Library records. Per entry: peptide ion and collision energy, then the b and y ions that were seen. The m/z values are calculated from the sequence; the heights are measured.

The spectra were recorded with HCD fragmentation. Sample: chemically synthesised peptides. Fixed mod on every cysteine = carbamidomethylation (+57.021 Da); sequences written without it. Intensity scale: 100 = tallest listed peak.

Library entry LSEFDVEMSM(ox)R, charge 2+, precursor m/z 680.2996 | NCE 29
175.119 7 y1
201.123 30 b2
322.154 6 y2
330.166 22 b3
409.186 26 y3
477.234 8 b4
515.720 3 y8(2+)
540.227 49 y4
592.261 11 b5
669.269 100 y5
691.330 2 b6
768.338 50 y6
820.372 13 b7
883.365 79 y7
1030.433 62 y8
1159.476 26 y9
1246.508 25 y10

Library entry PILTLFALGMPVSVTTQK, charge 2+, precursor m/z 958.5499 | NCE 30
147.113 9 y1
211.144 69 b2
275.171 10 y2
324.228 58 b3
376.219 14 y3
425.276 51 b4
477.267 31 y4
538.360 27 b5
576.335 11 y5
663.367 22 y6
685.428 26 b6
756.465 31 b7
859.488 90 y8
869.549 10 b8
926.571 16 b9
990.529 27 y9
1047.550 100 y10
1057.611 7 b10
1160.634 48 y11
1231.672 45 y12
1378.740 49 y13
1491.824 8 y14

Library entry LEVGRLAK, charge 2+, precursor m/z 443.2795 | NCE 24
147.113 12 y1
218.150 3 y2
243.134 59 b2
322.216 24 y6(2+)
331.234 1 y3
334.708 1 b6(2+)
342.202 3 b3
370.227 2 b7(2+)
386.737 19 y7(2+)
487.335 1 y4
544.357 28 y5
555.325 2 b5
643.425 100 y6
668.409 3 b6
739.446 16 b7
772.468 27 y7

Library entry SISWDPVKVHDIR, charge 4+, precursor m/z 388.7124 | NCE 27
175.119 8 y1
201.123 21 b2
270.648 5 y4(2+)
288.203 92 y2
320.182 3 y5(2+)
321.863 18 y8(3+)
360.205 2 y9(3+)
384.230 19 y6(2+)
403.230 9 y3
422.231 3 y10(3+)
433.764 12 y7(2+)
451.242 9 y11(3+)
482.290 100 y8(2+)
539.804 60 y9(2+)
540.289 47 y4
632.844 5 y10(2+)
639.357 27 y5
767.452 25 y6
866.521 5 y7
963.573 2 y8

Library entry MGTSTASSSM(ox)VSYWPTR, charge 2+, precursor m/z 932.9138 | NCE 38
175.119 37 y1
189.069 23 b2
290.117 12 b3
373.219 100 y3
559.299 34 y4
722.362 12 y5
809.394 57 y6
908.462 23 y7
1316.594 11 y11
1387.631 11 y12

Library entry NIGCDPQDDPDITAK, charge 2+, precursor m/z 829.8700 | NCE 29
147.113 15 y1
218.150 14 y2
228.134 57 b2
285.156 14 b3
319.198 23 y3
432.282 8 y4
445.186 9 b4
550.267 59 y10(2+)
560.213 20 b5
644.361 61 y6
716.306 9 y13(2+)
759.388 26 y7
874.415 24 y8
1099.527 100 y10
1214.554 24 y11
1374.584 12 y12
1431.606 38 y13

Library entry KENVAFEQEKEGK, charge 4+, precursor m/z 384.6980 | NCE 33
147.113 31 y1
204.134 42 y2
258.145 28 b2
333.177 28 y3
345.184 3 b6(2+)
359.690 4 y6(2+)
372.188 85 b3
424.211 12 y7(2+)
461.272 35 y4
471.256 100 b4
497.746 48 y8(2+)
533.264 7 y9(2+)
542.293 6 b5
590.314 30 y5
718.373 41 y6
847.416 36 y7

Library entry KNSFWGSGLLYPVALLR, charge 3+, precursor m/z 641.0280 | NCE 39
175.119 13 y1
243.145 2 b2
288.203 3 y2
330.177 1 b3
332.166 1 b5(2+)
334.726 15 y6(2+)
401.287 4 y3
416.258 1 y7(2+)
432.704 1 b8(2+)
472.324 32 y4
477.246 2 b4
489.246 1 b9(2+)
571.393 21 y5
663.325 2 b5
668.445 100 y6
720.346 2 b6
807.378 1 b7
831.509 23 y7
864.400 9 b8
944.593 7 y8
977.484 11 b9
1090.568 5 b10
1253.631 1 b11